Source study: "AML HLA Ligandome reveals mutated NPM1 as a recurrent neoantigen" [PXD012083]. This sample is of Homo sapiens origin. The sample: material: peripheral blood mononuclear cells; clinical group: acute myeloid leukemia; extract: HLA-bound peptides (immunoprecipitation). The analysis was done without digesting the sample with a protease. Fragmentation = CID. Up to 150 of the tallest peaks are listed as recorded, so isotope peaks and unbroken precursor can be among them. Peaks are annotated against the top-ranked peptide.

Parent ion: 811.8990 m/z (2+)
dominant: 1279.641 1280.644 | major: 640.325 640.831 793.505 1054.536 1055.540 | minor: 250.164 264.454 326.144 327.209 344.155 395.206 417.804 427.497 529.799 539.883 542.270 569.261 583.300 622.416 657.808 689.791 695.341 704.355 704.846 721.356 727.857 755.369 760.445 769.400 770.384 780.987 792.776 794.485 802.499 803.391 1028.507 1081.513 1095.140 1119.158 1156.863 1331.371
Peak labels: 395.206 [y3], 542.270 [y4], 769.400 [y6], 1054.536 [y9], 1279.641 [y11], 640.325 [y11++], 704.355 [y12++], 344.155 [b3], 569.261 [b5], 1081.513 [b10], 721.356 [b13++], 695.341 [y12-H2O++], 326.144 [b3-H2O], 803.391 [prec-NH3++], 640.831 [y11++ iso1], 1055.540 [y9 iso1], 1280.644 [y11 iso1]
Candidate peptides:
1. NTQPQPSTNIFGRY | 99%
Modified residues: none
Theoretical neutral mass: 1621.7849 Da
Share of listed intensity explained: 67%
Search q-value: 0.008
Protein match: Mediator of RNA polymerase II transcription subunit 12 (MED12, Q93074)
Species: Homo sapiens
Measured neutral mass: 1621.783 Da
Residues the ladder does not order: N1-T2, P4-Q5, P6-T8, N9-I10, G12-R13